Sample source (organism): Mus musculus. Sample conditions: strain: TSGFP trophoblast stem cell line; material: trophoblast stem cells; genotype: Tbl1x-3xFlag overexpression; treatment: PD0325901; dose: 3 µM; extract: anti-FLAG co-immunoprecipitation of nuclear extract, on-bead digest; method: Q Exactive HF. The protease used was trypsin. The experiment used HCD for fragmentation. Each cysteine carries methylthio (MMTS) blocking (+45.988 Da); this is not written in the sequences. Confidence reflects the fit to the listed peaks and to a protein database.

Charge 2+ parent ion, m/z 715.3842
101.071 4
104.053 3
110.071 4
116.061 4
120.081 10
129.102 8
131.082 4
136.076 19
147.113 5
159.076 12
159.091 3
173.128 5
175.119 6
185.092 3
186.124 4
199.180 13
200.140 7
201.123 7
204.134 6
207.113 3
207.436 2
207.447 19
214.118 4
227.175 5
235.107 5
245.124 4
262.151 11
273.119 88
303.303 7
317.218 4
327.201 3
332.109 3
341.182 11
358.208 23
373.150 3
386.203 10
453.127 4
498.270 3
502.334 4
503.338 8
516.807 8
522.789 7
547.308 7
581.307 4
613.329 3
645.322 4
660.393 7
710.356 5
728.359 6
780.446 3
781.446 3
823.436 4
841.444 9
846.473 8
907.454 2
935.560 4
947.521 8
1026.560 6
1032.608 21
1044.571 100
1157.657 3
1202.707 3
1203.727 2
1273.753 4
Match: TGNIPTWLTELGK
Match confidence: confident, 99%
Mods: none
Precursor mass error: -5.2 ppm
Explained intensity: 56%
Cleavages seen: 10 of 12
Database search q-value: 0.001
Protein match: E3 ubiquitin-protein ligase TRIP12 (Trip12, G5E870)
Position in protein: 1557-1569
Species: Mus musculus
Peptide ends: one end was not made by the enzyme
Explained peaks:
y1-H2O+ 129.10
a2+ 131.08
y1+ 147.11
b2+ 159.08
Imm-W 159.09
y2-H2O+ 186.12
y2+ 204.13
a3+ 245.12
b3+ 273.12
y3+ 317.22
a4+ 358.21
b4+ 386.20
IPTW internal 498.27
y9++ 522.79
y5+ 547.31
y6+ 660.39
PTWLTE internal 728.36
y7+ 846.47
y8+ 947.52
y9-H2O+ 1026.56
y9+ 1044.57
y10+ 1157.66